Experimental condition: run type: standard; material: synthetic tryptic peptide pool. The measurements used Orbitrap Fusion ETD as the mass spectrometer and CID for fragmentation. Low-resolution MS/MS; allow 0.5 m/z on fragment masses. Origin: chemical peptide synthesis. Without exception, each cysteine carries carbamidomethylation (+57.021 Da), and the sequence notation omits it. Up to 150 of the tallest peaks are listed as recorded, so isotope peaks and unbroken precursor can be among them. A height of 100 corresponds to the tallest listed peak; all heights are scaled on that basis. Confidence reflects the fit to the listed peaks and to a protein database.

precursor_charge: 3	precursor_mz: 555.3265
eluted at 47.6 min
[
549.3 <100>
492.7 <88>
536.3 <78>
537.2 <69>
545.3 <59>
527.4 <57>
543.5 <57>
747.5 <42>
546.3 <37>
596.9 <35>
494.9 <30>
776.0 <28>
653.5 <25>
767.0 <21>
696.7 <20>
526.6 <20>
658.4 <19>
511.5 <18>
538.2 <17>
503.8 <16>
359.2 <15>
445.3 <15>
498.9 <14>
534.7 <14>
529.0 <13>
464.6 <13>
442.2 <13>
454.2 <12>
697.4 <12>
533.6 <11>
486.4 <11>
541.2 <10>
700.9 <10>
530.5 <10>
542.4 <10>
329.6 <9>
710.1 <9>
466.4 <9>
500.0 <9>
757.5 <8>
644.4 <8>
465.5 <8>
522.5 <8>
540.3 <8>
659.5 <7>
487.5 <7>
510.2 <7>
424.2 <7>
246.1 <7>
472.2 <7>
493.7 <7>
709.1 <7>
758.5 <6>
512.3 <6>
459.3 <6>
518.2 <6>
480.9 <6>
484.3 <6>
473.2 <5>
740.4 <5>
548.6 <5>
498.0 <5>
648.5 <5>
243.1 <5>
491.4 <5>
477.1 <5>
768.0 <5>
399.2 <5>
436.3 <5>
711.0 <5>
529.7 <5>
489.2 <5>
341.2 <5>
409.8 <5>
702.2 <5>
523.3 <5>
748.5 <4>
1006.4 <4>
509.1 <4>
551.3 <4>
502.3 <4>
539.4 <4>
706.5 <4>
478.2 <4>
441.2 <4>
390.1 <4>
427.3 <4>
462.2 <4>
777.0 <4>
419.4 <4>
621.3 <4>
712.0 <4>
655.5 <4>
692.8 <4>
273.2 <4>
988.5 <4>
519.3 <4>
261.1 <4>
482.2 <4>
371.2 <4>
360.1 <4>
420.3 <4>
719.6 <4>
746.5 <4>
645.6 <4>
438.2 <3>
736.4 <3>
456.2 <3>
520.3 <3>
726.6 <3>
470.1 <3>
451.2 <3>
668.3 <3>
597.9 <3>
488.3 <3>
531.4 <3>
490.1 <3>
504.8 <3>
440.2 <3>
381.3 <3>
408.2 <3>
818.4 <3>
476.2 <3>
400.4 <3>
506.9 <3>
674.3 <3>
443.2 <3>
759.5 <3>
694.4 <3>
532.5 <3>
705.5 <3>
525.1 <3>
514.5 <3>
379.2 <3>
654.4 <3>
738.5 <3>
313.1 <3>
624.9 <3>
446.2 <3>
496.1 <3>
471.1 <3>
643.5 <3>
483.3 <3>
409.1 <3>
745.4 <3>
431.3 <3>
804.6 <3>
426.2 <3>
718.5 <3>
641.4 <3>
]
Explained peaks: 246.1 is y(2); 359.2 is b(4) or y(3); 445.3 is b(9)-H2O^2+; 454.2 is b(9)^2+ or b(5)-H2O; 472.2 is b(5); 494.9 is b(10)-H2O^2+; 498.9 is y(13)^3+; 503.8 is b(10)^2+; 527.4 is y(4)-H2O; 545.3 is y(4); 549.3 is parent-H2O^3+; 596.9 is y(10)^2+; 644.4 is b(12)-H2O^2+ or y(11)-H2O^2+; 653.5 is y(11)^2+ or b(12)^2+; 658.4 is y(5); 659.5 is y(5) isotope; 696.7 is y(12)^2+; 700.9 is b(13)-H2O^2+; 710.1 is b(13)^2+; 747.5 is y(13)^2+; 757.5 is y(6); 767.0 is y(14)-H2O^2+; 776.0 is y(14)^2+
Likeliest peptide: LGTSLGHLQVLWLAR - secure
Elemental formula: C77H126N22O19
Calculated monoisotopic mass: 1662.9570 Da
Mass error: +0.4 ppm
Share of listed intensity explained: 37%
Residues the ladder does not order: S4-L5, G6-Q9, W12-L13, A14-R15